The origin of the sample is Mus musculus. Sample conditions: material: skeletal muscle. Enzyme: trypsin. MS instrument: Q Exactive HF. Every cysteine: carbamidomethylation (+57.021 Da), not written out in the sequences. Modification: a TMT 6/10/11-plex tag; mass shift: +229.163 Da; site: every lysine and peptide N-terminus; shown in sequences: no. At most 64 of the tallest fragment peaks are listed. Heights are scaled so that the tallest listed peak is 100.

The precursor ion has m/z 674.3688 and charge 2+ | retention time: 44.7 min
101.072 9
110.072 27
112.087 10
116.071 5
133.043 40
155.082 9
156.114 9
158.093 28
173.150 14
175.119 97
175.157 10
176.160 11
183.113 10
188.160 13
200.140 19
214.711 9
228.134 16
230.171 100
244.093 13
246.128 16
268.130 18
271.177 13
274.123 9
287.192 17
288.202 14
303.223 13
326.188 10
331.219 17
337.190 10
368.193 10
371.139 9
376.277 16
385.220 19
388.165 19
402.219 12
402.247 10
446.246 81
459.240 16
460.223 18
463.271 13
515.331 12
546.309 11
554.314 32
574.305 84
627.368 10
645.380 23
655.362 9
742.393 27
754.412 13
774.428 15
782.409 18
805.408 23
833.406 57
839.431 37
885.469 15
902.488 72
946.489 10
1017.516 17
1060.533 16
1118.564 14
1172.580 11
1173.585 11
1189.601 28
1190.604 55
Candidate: TDQVCINLR
Estimated confidence: 0.99
Modified residues: only the fixed ones
Formula: C53[13C]4H99N16[15N]O18S
Monoisotopic mass: 1346.7179 Da
Precursor mass error: +3.8 ppm
Intensity explained: 62%
Source protein: EGF-containing fibulin-like extracellular matrix protein 1 (Efemp1, Q8BPB5)
Protein positions: 186-194
Taxon: Mus musculus
Residues the ladder does not order: V4-C5
Ion assignments: 101.072 -> immonium Q, 112.087 -> immonium R-NH3, 133.043 -> immonium C(cam), 158.093 -> y1-NH3, 175.119 -> y1, 200.140 -> internal QV-CO, 228.134 -> internal QV, 230.171 -> cleaved tag, 244.093 -> internal DQ, 246.128 -> internal CI-CO, 271.177 -> y2-NH3, 274.123 -> internal CI, 288.202 -> y2, 303.223 -> a1, 331.219 -> b1, 385.220 -> y3-NH3, 388.165 -> internal QVC, 402.247 -> y3, 446.246 -> b2, 515.331 -> y4, 546.309 -> a3, 574.305 -> b3, 655.362 -> b4-H2O, 774.428 -> y6, 805.408 -> a5, 833.406 -> b5, 885.469 -> y7-NH3, 902.488 -> y7, 946.489 -> b6, 1017.516 -> y8, 1060.533 -> b7